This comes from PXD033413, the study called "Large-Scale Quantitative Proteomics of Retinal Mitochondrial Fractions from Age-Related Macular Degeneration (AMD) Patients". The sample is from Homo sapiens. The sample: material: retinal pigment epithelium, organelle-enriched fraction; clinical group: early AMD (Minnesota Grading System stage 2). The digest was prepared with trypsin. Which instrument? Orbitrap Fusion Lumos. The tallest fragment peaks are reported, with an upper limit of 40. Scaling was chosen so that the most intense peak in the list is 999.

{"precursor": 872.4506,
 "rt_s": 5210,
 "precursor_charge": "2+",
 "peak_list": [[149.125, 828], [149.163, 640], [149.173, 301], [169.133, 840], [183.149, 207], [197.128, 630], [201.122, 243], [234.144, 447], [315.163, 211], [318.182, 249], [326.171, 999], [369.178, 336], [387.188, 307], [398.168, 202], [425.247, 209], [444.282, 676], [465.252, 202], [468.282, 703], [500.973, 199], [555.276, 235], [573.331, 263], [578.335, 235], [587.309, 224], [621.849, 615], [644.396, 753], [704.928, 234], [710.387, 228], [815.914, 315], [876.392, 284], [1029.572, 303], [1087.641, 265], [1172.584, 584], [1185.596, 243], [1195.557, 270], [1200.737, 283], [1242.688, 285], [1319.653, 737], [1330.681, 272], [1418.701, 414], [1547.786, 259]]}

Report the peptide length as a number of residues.
15 residues long.

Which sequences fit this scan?
PVEVFSFDLHEPLSK
Estimated confidence: near certain, 99%

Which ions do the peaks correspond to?
326.17: b3, 169.13: a2, 1319.65: y11, 444.28: y4, 197.13: b2, 1172.58: y10, 234.14: y2, 573.33: y5, 1547.79: y13, 710.39: y6, 425.25: b4

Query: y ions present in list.
y2, y4, y5, y6, y10, y11 and y13.

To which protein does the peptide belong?
Endosomal/lysosomal proton channel TMEM175 (TMEM175, Q9BSA9), residues 244 to 258.